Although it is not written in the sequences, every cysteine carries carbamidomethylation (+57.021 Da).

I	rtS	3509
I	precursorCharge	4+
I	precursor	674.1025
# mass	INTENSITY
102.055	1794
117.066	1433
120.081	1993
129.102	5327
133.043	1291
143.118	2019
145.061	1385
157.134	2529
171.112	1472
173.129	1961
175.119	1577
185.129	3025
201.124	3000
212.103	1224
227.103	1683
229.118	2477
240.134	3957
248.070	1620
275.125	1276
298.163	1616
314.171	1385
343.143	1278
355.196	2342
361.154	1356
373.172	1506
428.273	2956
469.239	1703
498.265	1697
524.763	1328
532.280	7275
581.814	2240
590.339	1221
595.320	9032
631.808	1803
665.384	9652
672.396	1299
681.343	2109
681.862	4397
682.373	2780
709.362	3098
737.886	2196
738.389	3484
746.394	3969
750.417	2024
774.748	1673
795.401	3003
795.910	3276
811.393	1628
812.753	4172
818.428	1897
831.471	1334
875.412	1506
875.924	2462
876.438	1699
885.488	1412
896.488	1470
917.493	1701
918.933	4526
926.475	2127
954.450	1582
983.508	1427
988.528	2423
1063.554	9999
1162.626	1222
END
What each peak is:
- y1, 175.119
- y4, 498.265
- y5, 595.320
- y5(2+), 298.163
- y6, 709.362
- y9, 1063.554
- y9(2+), 532.280
- y10, 1162.626
- y10(2+), 581.814
- y13(2+), 746.394
- y16(2+), 926.475
- y21(3+), 812.753
- b2, 145.061
- b4, 373.172
- y13-NH3(2+), 737.886
- b3-H2O, 240.134
- a2, 117.066
- internal TCV-H2O, 343.143
- internal PEK, 355.196
- internal TCV, 361.154
- internal PEKN, 469.239
- immonium E, 102.055
- immonium C(cam), 133.043
- y13-NH3(2+) iso1, 738.389
Rank 1: GSIDVEKITCVETVVPEKNPPPER (secure)
Elemental formula: C116H193N31O40S; Calculated mass: 2692.3742 Da; Error: +2.5 ppm; Cleavages seen: 11 of 23; Source protein: Tyrosine-protein kinase BTK (BTK, Q06187)

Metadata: Biological source: Homo sapiens. Sample conditions: extract: whole proteome; method: triplex SILAC (light/medium/heavy), basic reversed-phase fractionation, Q Exactive; silac mix: light DMSO, medium lenalidomide 1 uM, heavy lenalidomide 10 uM; fraction: 01. Digestion of the proteins employed trypsin. Spectra were acquired by HCD fragmentation.